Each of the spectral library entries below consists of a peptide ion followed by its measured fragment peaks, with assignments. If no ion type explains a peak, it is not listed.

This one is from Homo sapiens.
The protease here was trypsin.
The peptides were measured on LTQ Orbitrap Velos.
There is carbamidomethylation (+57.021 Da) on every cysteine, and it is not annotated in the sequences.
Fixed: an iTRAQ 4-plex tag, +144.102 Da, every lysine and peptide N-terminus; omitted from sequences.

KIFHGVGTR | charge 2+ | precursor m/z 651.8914
110.070, 74 (Imm-H)
112.086, 13 (Imm-R-NH3)
145.107, 47 (cleaved tag)
157.106, 9 (y1-H2O)
158.091, 33 (y1-NH3)
175.118, 100 (y1)
195.086, 26 (HG internal)
285.133, 27 (FH internal)
294.154, 13 (HGV internal)
316.160, 20 (y3-NH3)
333.187, 16 (y3)
342.154, 21 (FHG internal)
389.308, 11 (a1)
398.216, 14 (IFH internal)
407.760, 36 (b4++)
415.224, 14 (y4-NH3)
417.304, 45 (b1)
432.252, 20 (y4)
436.271, 72 (b5++)
441.221, 10 (FHGV internal)
455.235, 12 (IFHG internal)
472.249, 17 (y5-NH3)
489.274, 60 (y5)
502.393, 30 (a2)
530.387, 35 (b2)
609.307, 14 (y6-NH3)
626.333, 53 (y6)
649.461, 28 (a3)
677.455, 31 (b3)
773.399, 58 (y7)
886.485, 40 (y8)
Posterior probability: 90%